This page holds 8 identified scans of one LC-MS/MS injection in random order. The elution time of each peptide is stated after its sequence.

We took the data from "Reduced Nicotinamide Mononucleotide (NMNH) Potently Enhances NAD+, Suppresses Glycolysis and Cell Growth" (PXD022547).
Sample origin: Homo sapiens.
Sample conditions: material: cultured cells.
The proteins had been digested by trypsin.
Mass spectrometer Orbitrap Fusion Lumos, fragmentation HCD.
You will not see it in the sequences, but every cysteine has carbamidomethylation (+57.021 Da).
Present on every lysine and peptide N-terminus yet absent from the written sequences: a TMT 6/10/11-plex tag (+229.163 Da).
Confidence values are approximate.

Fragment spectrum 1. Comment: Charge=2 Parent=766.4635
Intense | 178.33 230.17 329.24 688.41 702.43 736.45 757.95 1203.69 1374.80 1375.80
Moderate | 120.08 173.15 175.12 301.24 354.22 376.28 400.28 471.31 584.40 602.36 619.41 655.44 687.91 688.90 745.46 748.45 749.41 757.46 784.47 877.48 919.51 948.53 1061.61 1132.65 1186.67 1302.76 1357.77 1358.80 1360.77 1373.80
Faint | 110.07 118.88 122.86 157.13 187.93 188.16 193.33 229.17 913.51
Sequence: VAALAEEKSR [0.99]
What each peak is: 757.95 (p-NH3++), 230.17 (intact tag), 1203.69 (y9), 329.24 (b1), 301.24 (a1), 400.28 (b2), 948.53 (y6), 1132.65 (y8), 584.40 (b4), 748.45 (y4), 471.31 (b3), 1061.61 (y7), 175.12 (y1), 619.41 (y3), 757.46 (p-H2O++), 784.47 (b6), 1186.67 (y9-NH3), 655.44 (b5), 877.48 (y5), 602.36 (y9++), 913.51 (b7)
RT (min): 35.8

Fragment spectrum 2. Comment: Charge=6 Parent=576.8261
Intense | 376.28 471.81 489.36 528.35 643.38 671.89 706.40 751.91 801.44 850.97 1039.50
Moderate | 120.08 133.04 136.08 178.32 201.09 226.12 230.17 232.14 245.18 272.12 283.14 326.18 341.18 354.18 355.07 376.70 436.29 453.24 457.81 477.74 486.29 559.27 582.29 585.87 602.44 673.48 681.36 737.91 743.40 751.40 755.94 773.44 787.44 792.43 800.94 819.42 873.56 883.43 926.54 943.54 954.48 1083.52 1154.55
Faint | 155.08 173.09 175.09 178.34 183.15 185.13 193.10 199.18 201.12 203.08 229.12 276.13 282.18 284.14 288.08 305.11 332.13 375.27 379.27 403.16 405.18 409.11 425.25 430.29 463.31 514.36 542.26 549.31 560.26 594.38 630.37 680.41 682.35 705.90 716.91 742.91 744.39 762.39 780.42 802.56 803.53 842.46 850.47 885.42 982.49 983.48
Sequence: AVKNAIDDGCVVPGAGAVEVAMAEALIK [0.99]
What each peak is: 376.28 (y1), 751.91 (b10++), 489.36 (y2), 801.44 (b11++), 528.35 (b6++), 471.81 (b5++), 850.97 (b12++), 671.89 (b9++), 643.38 (b8++), 585.87 (b7++), 602.44 (y3), 354.18 (internal PGAGA), 673.48 (y4), 436.29 (b4++), 230.17 (intact tag), 283.14 (internal PGAG), 453.24 (internal PGAGAV), 201.09 (internal AE), 272.12 (internal AEA), 245.18 (y2++), 873.56 (y6), 792.43 (b11-H2O++), 226.12 (internal PGA), 133.04 (imm(C(cam))), 403.16 (internal AMAE), 842.46 (b12-NH3++), 155.08 (internal PG), 203.08 (internal AM), 379.27 (b3++), 332.13 (internal MAE), 201.12 (internal ID-CO), 229.12 (internal ID), 175.09 (internal AM-CO), 288.08 (internal DDG), 173.09 (internal AE-CO), 185.13 (internal AI)
RT (min): 101.6

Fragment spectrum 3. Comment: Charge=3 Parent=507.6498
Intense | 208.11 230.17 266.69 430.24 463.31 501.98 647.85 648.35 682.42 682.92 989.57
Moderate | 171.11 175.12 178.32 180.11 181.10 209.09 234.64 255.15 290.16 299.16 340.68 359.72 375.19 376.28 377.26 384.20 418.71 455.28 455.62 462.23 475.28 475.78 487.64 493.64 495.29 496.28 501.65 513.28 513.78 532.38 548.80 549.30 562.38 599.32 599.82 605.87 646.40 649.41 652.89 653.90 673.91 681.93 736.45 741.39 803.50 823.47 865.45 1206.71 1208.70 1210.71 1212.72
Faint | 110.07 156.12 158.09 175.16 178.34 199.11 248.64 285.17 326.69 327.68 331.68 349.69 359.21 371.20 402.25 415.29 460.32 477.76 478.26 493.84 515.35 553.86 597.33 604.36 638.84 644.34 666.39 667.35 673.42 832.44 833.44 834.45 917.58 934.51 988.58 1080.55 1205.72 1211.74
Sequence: KSEADKR [0.85]
What each peak is: 266.69 (y2++), 501.98 (p-NH3+++), 989.57 (b5), 230.17 (intact tag), 175.12 (y1), 532.38 (y2), 501.65 (p-H2O+++), 495.29 (b5++), 359.72 (y4++), 803.50 (b3), 934.51 (y6), 402.25 (b3++), 158.09 (y1-NH3), 515.35 (y2-NH3)
Probable second peptide in the scan: EHTTSSSVSK, charge 3, m/z 507.62; its peaks: 376.28 (y1), 463.31 (y2), 562.38 (y3), 649.41 (y4), 736.45 (y5), 823.47 (y6)
RT (min): 19.2

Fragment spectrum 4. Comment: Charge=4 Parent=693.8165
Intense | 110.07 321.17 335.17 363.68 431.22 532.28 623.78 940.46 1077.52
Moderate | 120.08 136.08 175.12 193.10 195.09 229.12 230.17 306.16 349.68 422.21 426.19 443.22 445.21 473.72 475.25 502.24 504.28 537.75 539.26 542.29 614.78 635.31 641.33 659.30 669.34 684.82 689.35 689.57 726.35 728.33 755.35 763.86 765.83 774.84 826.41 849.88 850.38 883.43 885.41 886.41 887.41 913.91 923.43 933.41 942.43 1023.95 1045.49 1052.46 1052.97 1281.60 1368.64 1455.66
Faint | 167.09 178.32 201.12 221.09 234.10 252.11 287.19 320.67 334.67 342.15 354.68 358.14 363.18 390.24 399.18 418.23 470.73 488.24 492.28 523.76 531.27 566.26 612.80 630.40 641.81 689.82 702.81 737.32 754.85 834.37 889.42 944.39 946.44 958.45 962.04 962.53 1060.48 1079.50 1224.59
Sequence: GMGGHGYGGAGDASSGFHGGHFVHMR [0.99]
What each peak is: 532.28 (b4), 363.68 (b6++), 335.17 (b5++), 110.07 (imm(H)), 940.46 (y8), 623.78 (b12++), 1077.52 (y9), 942.43 (y19++), 443.22 (y3), 502.24 (b9++), 689.35 (y5), 175.12 (y1), 539.26 (y9++), 883.43 (y7), 542.29 (y4), 763.86 (y14++), 473.72 (b8++), 669.34 (b5), 475.25 (b3), 726.35 (b6), 136.08 (imm(Y)), 826.41 (y6), 445.21 (b7++), 765.83 (b16-H2O++), 504.28 (a4), 306.16 (y2), 850.38 (y16++ isotope), 537.75 (b10++), 728.33 (y13++), 120.08 (imm(F)), 849.88 (y16++), 1052.97 (y21++ isotope), 659.30 (b13++), 1281.60 (y11), 230.17 (intact tag), 195.09 (internal GH), 684.82 (y12++), 923.43 (y8-NH3), 426.19 (y3-NH3), 913.91 (y18++), 193.10 (internal GY-CO), 1368.64 (y12), 774.84 (b16++), 755.35 (y14-NH3++), 1023.95 (y20++), 933.41 (y19-H2O++), 614.78 (b12-H2O++), 1052.46 (y21++), 1455.66 (y13), 470.73 (y8++), 252.11 (internal GGH), 418.23 (b2), 702.81 (b14++), 889.42 (b7), 737.32 (b15-H2O++), 354.68 (b6-H2O++), 167.09 (internal GH-CO), 1224.59 (y10), 390.24 (a2), 612.80 (y10++), 566.26 (b11++), 399.18 (internal GFHG), 1060.48 (y9-NH3), 946.44 (b8), 754.85 (y14-H2O++), 342.15 (internal GFH), 221.09 (internal GY), 287.19 (b1)
RT (min): 30.6

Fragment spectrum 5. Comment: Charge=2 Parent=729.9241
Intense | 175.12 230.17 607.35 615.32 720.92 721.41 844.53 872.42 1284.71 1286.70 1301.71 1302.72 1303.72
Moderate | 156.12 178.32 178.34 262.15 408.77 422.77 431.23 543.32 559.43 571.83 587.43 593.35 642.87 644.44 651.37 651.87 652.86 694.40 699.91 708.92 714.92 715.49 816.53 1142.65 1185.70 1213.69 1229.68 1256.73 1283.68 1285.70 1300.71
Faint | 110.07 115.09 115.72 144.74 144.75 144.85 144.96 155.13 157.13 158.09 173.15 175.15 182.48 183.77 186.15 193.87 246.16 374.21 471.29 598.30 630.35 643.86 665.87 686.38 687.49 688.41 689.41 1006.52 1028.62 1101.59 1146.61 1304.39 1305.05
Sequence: KGAEPSGGAAR [0.99]
What each peak is: 615.32 (y7), 721.41 (p-NH3++), 844.53 (b4), 230.17 (intact tag), 720.92 (p-H2O++), 872.42 (y10), 175.12 (y1), 1284.71 (b10), 607.35 (b9++), 642.87 (b10++), 587.43 (b1), 571.83 (b8++), 816.53 (a4), 1213.69 (b9), 559.43 (a1), 715.49 (b3), 1185.70 (a9), 431.23 (y5), 644.44 (b2), 1256.73 (a10), 1142.65 (b8), 543.32 (b7++), 1028.62 (b6), 471.29 (b5++), 687.49 (a3), 158.09 (y1-NH3), 246.16 (y2), 598.30 (y7-NH3), 374.21 (y4)
RT (min): 18.9

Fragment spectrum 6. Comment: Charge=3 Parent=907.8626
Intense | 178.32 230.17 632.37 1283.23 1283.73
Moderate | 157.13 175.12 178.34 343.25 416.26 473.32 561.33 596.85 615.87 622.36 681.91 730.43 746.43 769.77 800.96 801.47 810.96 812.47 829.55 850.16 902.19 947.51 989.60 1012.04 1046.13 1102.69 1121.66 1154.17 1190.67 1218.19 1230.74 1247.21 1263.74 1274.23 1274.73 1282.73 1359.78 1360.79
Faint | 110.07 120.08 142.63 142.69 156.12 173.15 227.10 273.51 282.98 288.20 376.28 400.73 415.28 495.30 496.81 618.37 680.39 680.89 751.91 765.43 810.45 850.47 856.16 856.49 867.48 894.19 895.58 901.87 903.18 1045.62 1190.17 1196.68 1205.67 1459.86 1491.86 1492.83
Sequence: LKEYEAAVEQLKSEQIR [0.99]
What each peak is: 230.17 (intact tag), 632.37 (b7++), 902.19 (p-NH3+++), 175.12 (y1), 596.85 (b6++), 746.43 (b9++), 561.33 (b5++), 681.91 (b8++), 1046.13 (b12++ isotope), 801.47 (y12++ isotope), 989.60 (y6), 615.87 (y8++), 416.26 (y3), 800.96 (y12++), 1263.74 (b7), 1360.79 (y9 isotope), 343.25 (b1), 1274.23 (b16++), 1121.66 (b5), 829.55 (b3), 1230.74 (y8), 1102.69 (y7), 1359.78 (y9), 1045.62 (b12++), 680.89 (y9++ isotope), 901.87 (p-H2O+++), 415.28 (b3++), 856.49 (y13-H2O++), 1190.17 (y16++), 495.30 (y6++), 810.45 (b10++), 1491.86 (b9), 680.39 (y9++), 765.43 (y11++), 496.81 (b4++), 288.20 (y2)
RT (min): 70.7

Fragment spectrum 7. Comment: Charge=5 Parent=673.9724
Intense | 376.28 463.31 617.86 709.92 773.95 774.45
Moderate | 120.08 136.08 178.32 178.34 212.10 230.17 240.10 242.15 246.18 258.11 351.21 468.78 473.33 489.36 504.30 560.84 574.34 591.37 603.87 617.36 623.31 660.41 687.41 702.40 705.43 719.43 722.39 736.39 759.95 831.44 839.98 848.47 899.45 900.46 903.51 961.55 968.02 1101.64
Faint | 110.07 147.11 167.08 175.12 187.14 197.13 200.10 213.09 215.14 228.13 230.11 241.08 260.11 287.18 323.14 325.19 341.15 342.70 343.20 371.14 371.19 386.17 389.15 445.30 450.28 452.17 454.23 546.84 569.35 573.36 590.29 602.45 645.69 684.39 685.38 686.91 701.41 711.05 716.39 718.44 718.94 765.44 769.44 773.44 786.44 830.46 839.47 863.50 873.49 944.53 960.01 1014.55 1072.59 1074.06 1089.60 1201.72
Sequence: YAKDALNLAQMQEQTLQLEQQSK [0.99]
What each peak is: 617.86 (b7++), 463.31 (y2), 774.45 (b10++ isotope), 709.92 (b9++), 773.95 (b10++), 376.28 (y1), 504.30 (b5++), 591.37 (y3), 560.84 (b6++), 230.17 (intact tag), 719.43 (y4), 468.78 (b4++), 702.40 (y4-NH3), 848.47 (y5), 136.08 (imm(Y)), 240.10 (internal QE-H2O), 961.55 (y6), 351.21 (y4-H2O++), 574.34 (y3-NH3), 903.51 (b12++), 968.02 (b13++), 242.15 (internal LQ), 212.10 (internal QT-H2O), 258.11 (internal QE), 831.44 (y5-NH3), 1089.60 (y7), 701.41 (y4-H2O), 765.44 (b10-NH3++), 1074.06 (b15-NH3++), 343.20 (internal QTL), 839.47 (b11++), 287.18 (y3-H2O++), 215.14 (internal TL), 197.13 (internal TL-H2O), 389.15 (internal MQE), 260.11 (internal QM), 371.19 (internal QLE), 830.46 (y5-H2O), 187.14 (internal TL-CO), 1072.59 (y7-NH3), 325.19 (internal QTL-H2O), 228.13 (internal LN), 371.14 (internal MQE-H2O), 200.10 (internal AQ), 230.11 (internal QT), 386.17 (internal QEQ), 445.30 (y2-H2O)
RT (min): 78.7

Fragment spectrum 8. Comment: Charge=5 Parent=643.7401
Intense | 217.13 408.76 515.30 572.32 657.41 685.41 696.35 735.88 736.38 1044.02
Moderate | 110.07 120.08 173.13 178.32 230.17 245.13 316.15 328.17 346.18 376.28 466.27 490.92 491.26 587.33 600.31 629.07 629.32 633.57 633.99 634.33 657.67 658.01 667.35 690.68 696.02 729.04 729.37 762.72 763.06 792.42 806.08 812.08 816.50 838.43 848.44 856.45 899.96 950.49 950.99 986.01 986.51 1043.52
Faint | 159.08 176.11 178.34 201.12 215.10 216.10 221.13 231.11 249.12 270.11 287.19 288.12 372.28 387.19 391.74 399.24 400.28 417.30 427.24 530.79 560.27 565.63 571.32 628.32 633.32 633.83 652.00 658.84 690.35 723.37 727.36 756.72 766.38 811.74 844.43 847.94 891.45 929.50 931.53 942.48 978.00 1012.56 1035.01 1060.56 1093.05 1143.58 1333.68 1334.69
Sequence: GLDGIPFTVDATSQIHCIEDFHRK [0.99]
What each peak is: 572.32 (b4), 685.41 (b5), 657.41 (a5), 736.38 (y9++ isotope), 735.88 (y9++), 217.13 (internal PF-CO), 515.30 (b3), 696.35 (y15+++ isotope), 1044.02 (y15++ isotope), 408.76 (y4++), 667.35 (y8++), 763.06 (y17+++ isotope), 696.02 (y15+++), 899.96 (y12++), 792.42 (y10++), 950.99 (y13++ isotope), 173.13 (internal TV-CO), 245.13 (internal PF), 729.37 (y16+++ isotope), 1043.52 (y15++), 658.01 (y14+++ isotope), 346.18 (internal PFT), 762.72 (y17+++), 986.51 (y14++ isotope), 328.17 (internal PFT-H2O), 950.49 (y13++), 657.67 (y14+++), 634.33 (y13+++ isotope), 986.01 (y14++), 856.45 (y11++), 729.04 (y16+++), 230.17 (intact tag), 376.28 (y1), 120.08 (imm(F)), 587.33 (y7++), 466.27 (y5++), 316.15 (internal TVD), 491.26 (y9+++ isotope), 816.50 (y4), 490.92 (y9+++), 633.99 (y13+++), 848.44 (y11-NH3++ isotope), 600.31 (y12+++), 110.07 (imm(H)), 1035.01 (y15-NH3++), 201.12 (internal TV), 931.53 (y5), 530.79 (y6++), 560.27 (internal PFTVD), 249.12 (internal FT), 400.28 (b2), 221.13 (internal FT-CO), 1093.05 (y16++), 811.74 (y18+++), 288.12 (internal DAT), 1334.69 (y8 isotope), 727.36 (y9-NH3++), 891.45 (y12-NH3++), 847.94 (y11-NH3++), 1143.58 (y17++), 287.19 (b1), 231.11 (internal FT-H2O), 372.28 (a2), 658.84 (y8-NH3++), 1333.68 (y8), 387.19 (internal TVDA), 215.10 (internal VD), 216.10 (internal SQ), 270.11 (internal DAT-H2O)
RT (min): 72.8